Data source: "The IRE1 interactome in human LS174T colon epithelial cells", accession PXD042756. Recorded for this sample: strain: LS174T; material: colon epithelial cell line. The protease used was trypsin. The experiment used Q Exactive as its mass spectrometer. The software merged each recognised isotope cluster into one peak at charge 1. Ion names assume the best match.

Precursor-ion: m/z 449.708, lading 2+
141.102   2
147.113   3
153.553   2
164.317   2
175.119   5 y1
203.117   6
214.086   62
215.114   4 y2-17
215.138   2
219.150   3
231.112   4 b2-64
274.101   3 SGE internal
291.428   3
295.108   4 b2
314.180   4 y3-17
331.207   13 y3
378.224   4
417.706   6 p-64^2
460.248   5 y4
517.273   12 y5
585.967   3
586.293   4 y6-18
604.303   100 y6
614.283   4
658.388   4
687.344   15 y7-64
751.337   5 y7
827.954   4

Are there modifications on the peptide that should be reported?
Yes, oxidation on M2.

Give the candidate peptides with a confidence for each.
FM[+15.9949]SGEVGR
Match confidence: high, 99%